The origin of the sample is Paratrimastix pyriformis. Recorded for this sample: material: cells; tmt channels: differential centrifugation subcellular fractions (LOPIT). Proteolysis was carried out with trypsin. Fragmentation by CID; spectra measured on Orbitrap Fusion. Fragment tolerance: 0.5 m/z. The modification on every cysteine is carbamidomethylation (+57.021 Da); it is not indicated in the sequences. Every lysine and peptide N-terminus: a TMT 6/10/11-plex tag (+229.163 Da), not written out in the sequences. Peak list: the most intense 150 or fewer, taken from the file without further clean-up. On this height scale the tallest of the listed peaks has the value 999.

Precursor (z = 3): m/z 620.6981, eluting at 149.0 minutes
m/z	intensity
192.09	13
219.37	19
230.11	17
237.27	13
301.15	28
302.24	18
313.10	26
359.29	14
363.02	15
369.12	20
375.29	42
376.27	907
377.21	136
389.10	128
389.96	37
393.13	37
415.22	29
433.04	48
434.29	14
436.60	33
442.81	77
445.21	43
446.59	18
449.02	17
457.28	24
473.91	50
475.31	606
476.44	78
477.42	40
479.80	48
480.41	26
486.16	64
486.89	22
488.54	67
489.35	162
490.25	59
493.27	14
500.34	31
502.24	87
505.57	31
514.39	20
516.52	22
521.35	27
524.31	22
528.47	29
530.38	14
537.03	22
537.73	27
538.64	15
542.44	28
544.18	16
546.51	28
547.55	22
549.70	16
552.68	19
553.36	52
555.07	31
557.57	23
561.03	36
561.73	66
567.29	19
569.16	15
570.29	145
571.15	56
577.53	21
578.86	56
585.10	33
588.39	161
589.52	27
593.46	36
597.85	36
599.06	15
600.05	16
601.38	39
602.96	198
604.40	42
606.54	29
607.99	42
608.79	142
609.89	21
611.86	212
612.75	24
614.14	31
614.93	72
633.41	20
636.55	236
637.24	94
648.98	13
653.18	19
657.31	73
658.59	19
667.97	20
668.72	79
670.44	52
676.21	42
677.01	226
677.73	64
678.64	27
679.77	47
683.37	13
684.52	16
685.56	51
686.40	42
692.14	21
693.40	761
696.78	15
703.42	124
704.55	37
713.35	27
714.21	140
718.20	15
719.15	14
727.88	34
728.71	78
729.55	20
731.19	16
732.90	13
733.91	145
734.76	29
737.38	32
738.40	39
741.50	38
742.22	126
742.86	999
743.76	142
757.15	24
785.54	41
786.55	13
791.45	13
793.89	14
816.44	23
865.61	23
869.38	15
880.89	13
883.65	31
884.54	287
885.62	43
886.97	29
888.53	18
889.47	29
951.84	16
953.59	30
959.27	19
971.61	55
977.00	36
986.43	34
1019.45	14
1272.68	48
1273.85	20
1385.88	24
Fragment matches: 301.15 (b1); 376.27 (y1); 377.21 (y1 iso1); 457.28 (y2-H2O); 475.31 (y2); 476.44 (y2 iso1); 570.29 (b9-H2O++); 588.39 (y3); 589.52 (y3 iso1); 637.24 (b10++); 657.31 (b4); 693.40 (b11++); 703.42 (y4); 704.55 (y4 iso1); 733.91 (b12-H2O++); 742.86 (b12++); 884.54 (b7); 885.62 (b7 iso1); 889.47 (y5); 971.61 (b8); 1272.68 (b10); 1273.85 (b10 iso1)
Match: AGWLAGVSWDLVK [99%]
PTMs: only the fixed ones
Calculated mass: 1859.0711 Da
Explained intensity: 48%
Backbone bonds with an ion: 8 of 12
Protein: Hexosyltransferase (PAPYR_10040, A0ABQ8U6T3)
Observed mass: 1859.072 Da
Peptide ends: one end was not made by the enzyme